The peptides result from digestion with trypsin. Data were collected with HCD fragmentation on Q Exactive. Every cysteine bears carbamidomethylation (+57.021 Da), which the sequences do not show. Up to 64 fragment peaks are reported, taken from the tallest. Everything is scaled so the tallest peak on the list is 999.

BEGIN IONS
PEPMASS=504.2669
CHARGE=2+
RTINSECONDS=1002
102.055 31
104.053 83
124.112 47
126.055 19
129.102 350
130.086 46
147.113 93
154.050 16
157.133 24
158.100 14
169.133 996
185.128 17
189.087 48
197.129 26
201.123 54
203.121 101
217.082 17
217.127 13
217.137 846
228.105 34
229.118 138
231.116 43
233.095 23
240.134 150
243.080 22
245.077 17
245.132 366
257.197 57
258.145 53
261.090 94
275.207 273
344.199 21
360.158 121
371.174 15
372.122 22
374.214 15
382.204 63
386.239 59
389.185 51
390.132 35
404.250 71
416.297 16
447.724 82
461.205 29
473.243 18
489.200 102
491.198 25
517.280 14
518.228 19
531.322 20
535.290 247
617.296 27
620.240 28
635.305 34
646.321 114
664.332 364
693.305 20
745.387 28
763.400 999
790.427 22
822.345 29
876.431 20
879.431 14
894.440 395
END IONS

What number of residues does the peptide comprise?
Length: 8 residues.

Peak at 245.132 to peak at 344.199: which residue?
Gap: 99.067 | Match: valine (V) | Residue mass: 99.068

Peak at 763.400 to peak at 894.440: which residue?
The gap is 131.040, which matches methionine (M), residue mass 131.040.

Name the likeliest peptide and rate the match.
LMVEMEKK 0.99

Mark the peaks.
imm(E) (102.06) | imm(M) (104.05) | y1-H2O (129.10) | y1-NH3 (130.09) | y1 (147.11) | internal VE-CO (201.12) | internal MV-CO (203.12) | a2 (217.14) | internal VE (229.12) | internal MV (231.12) | internal EM-CO (233.10) | internal EK-H2O (240.13) | internal EM-H2O (243.08) | b2 (245.13) | y2-H2O (257.20) | internal EK (258.15) | internal EM (261.09) | y2 (275.21) | b3 (344.20) | internal MVE (360.16) | internal MEK-H2O (371.17) | internal EME-H2O (372.12) | y6^2 (382.20) | y3-H2O (386.24) | internal MEK (389.19) | internal EME (390.13) | y3 (404.25) | y7^2 (447.72) | b4 (473.24) | internal VEME (489.20) | internal MVEM (491.20) | y4-H2O (517.28) | internal EMEK (518.23) | y4 (535.29) | y5-H2O (646.32) | y5 (664.33) | y6-H2O (745.39) | y6 (763.40) | y7-H2O (876.43) | y7 (894.44)

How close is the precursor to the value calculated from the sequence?
The m/z calculates to 504.2668, so the error is +0.1 ppm.

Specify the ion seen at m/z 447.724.
m/z 447.724 is due to y7^2, that is, the last 7 residues (MVEMEKK), charge 2+.

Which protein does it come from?
Creatine kinase M-type (CKM, P06732), residues 359 to 366.